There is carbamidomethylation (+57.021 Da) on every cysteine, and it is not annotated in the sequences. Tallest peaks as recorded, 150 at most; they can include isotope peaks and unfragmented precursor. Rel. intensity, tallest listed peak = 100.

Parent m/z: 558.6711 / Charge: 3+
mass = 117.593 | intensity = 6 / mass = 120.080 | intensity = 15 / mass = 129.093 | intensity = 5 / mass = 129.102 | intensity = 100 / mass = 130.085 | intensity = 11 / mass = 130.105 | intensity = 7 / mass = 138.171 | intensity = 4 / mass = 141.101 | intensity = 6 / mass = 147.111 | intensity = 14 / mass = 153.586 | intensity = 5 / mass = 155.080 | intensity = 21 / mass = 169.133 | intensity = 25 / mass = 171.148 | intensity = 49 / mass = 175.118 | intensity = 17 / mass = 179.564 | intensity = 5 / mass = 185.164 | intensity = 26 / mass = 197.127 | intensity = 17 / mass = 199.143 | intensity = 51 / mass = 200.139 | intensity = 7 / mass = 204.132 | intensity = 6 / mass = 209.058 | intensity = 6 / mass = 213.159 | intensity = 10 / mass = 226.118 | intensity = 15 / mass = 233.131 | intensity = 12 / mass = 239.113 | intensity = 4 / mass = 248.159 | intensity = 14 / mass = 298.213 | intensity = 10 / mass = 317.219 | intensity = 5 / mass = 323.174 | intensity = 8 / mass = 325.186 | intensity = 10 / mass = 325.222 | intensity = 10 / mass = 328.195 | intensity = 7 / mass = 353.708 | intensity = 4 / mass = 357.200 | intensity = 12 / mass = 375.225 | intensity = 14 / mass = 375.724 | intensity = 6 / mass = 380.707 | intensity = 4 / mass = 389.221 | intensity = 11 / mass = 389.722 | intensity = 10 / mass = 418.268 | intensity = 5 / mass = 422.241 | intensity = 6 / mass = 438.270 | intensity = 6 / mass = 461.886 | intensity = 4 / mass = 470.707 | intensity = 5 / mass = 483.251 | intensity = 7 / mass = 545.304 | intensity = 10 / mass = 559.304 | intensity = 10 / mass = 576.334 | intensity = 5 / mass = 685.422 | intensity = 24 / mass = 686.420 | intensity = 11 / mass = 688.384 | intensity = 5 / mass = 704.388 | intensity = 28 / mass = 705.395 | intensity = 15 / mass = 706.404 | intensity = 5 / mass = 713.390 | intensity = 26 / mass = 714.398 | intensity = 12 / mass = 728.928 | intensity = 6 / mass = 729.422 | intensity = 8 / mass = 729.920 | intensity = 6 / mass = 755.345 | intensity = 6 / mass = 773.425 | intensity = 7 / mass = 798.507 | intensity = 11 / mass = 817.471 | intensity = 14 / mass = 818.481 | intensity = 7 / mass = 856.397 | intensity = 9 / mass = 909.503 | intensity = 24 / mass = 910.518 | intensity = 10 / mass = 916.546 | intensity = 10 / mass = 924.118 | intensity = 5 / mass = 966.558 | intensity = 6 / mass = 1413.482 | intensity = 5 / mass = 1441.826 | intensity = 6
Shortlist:
1. AKQAGLAHVLPVGAITK	fairly confident, 90%
Elemental formula: C76H132N22O20; Theoretical neutral mass: 1672.9988 Da; Backbone bonds with an ion: 7 of 16; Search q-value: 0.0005; From protein: Dihydroorotase (pyrC, A0A0K2GFT9); Position in protein: 112-128; Species: Nitrospira moscoviensis; Order not shown by the fragments: A1-K2, A4-H8, P11-I15
Fragment matches: y1-18 (129.102), y1-17 (130.085), y1-18 iso1 (130.105), y1 (147.111), b2 (200.139), y2 (248.159), b3 (328.195), b8-17^2 (380.707), b8^2 (389.221), b8^2 iso1 (389.722), y7 (685.422), y7 iso1 (686.420), y15-18^2 (728.928), y15-17^2 (729.422), y15-17^2 iso1 (729.920), y8 (798.507)
Probable co-eluting peptide: VVVIGATGTIGK, 2+, precursor 557.84. Ions: b2 (199.143), y2 (204.132), b3 (298.213), y3 (317.219), y4 (418.268), y6 (576.334), y8 (704.388), y9 (817.471), y10 (916.546)

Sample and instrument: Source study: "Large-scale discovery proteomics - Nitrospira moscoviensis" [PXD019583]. The specimen is from Nitrospira moscoviensis. Conditions of this sample: run type: fraction series; strain: M-1; genome: NZ_CP011801.1; material: cells; medium: NOB mineral salts medium with nitrite; setting: membrane bioreactor, steady state; extract: soluble protein fraction, high pH reversed-phase fractionated; fraction: high pH fraction 6. The proteins were cleaved with trypsin. MS used: Q Exactive.